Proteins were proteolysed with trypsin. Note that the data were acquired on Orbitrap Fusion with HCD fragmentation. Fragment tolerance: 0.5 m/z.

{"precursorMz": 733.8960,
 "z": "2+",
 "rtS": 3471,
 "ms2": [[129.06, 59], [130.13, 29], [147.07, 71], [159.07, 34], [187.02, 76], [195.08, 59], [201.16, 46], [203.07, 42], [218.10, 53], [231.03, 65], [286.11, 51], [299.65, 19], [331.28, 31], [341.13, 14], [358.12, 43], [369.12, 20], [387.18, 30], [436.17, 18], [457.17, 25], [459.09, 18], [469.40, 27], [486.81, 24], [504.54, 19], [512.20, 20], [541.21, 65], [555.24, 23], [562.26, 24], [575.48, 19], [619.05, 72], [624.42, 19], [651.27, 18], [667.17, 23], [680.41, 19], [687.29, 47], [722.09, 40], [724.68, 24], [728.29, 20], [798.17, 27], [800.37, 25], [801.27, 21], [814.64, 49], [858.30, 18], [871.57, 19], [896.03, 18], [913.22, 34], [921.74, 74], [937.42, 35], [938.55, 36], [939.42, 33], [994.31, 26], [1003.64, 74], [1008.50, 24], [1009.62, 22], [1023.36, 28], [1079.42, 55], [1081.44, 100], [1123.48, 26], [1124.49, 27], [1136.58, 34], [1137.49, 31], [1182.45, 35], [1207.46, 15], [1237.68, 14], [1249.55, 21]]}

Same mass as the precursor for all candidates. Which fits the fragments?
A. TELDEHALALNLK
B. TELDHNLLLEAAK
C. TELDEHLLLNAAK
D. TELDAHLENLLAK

D
Compare the matched b and y ions: 9 for A, 12 for B, 10 for C and 19 for D.

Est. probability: 99%
Explained peaks:
* 619.05 = y11²⁺
* 147.07 = y1
* 231.03 = b2
* 129.06 = y1-H2O
* 218.10 = y2
* 687.29 = y6
* 203.07 = a2
* 937.42 = y8
* 1136.58 = b10
* 331.28 = y3
* 1023.36 = b9
* 469.40 = y8²⁺
* 1123.48 = y10
* 800.37 = y7
* 724.68 = p-H2O²⁺
* 1008.50 = y9
* 562.26 = y10²⁺
* 667.17 = b6
* 1249.55 = b11
* 512.20 = b5-H2O
* 459.09 = b4